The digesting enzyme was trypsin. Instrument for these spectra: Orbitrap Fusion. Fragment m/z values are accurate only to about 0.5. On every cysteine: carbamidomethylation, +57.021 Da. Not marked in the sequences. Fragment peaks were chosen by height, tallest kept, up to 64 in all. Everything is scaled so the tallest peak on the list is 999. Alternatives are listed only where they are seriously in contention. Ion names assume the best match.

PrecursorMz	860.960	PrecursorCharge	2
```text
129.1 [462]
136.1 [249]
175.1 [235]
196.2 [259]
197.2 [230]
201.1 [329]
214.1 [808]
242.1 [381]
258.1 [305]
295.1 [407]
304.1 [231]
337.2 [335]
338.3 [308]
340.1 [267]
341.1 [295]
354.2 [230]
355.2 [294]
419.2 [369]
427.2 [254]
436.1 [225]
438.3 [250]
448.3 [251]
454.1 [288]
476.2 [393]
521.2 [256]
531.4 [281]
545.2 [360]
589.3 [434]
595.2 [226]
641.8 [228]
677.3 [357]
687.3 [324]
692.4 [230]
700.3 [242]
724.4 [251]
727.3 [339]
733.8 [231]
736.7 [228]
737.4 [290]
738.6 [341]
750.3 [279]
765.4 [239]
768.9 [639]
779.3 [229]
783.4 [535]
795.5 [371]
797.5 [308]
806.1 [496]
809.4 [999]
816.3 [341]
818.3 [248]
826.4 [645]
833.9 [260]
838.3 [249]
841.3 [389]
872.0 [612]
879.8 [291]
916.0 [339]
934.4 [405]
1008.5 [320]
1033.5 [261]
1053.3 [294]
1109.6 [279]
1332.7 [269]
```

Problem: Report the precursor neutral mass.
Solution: The neutral mass is 1719.905 Da, from (m/z − 1.00728) × 2.

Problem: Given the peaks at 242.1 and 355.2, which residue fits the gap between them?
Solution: The distance between the peaks is 113.1, which fits the residue mass of leucine or isoleucine (L/I), 113.1.

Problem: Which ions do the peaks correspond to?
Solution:
476.2 → y4
589.3 → y5 +L
1008.5 → y8 +YQQ
1109.6 → y9 +T
242.1 → b2 +QI
355.2 → b3 +L
1332.7 → b11
129.1 → y1-H2O
700.3 → y6-NH3
337.2 → b3-H2O
595.2 → b5-NH3
214.1 → a2
136.1 → immonium Y

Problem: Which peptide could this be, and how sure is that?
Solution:
#1 QILQETYQQLSLEK - very high

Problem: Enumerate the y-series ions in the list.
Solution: y4, y5, y8 and y9.

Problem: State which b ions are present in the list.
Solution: b2, b3 and b11.